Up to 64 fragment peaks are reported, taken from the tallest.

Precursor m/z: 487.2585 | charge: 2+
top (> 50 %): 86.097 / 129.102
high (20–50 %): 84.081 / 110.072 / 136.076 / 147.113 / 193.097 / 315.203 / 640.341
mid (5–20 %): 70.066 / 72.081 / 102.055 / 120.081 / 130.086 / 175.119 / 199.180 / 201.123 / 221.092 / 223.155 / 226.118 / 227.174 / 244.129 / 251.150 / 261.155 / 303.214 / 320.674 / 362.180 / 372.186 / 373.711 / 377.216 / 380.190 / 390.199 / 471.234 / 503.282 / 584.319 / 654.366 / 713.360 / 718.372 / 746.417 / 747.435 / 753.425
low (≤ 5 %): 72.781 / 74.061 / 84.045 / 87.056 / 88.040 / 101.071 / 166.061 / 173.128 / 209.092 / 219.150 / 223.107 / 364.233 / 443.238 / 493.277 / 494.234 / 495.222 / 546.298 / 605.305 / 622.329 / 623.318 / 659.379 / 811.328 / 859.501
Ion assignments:
y1	147.113
y2	261.155
y3	390.199
y4	503.282
y5	640.341
y5²⁺	320.674
y6	753.425
y6²⁺	377.216
b2	221.092
b4	471.234
b5	584.319
b6	713.360
y1-H2O	129.102
y1-NH3	130.086
y2-NH3	244.129
y3-H2O	372.186
y5-H2O	622.329
y5-NH3	623.318
a2	193.097
a4	443.238
internal IH-CO	223.155
internal IH	251.150
internal HLE-H2O	362.180
internal IHL	364.233
internal HLE	380.190
internal IHLE	493.277
internal HLEN	494.234
imm(E-H2O)	84.045
imm(K-NH3)	84.081
imm(L/I)	86.097
imm(N)	87.056
imm(E)	102.055
imm(H)	110.072
imm(Y)	136.076
Top candidate: GYIHLENK
Confidence in the match: confident
Could also be: none close
Monoisotopic mass: 972.5029 Da; Error: -0.4 ppm; Explained intensity: 74%; Bonds covered: 6 of 7; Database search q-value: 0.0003; Measured neutral mass: 972.502 Da; Order not shown by the fragments: G1-Y2

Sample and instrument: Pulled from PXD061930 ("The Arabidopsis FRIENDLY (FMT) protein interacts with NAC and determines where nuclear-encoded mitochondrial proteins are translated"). Species sampled: Arabidopsis thaliana. Sample details: material: seedlings; time: 8 days growth, 6 h biotin labelling; medium: liquid medium; extract: streptavidin-purified biotinylated proteins, on-bead trypsin digest. Cleaved with trypsin. MS used: Q Exactive Plus.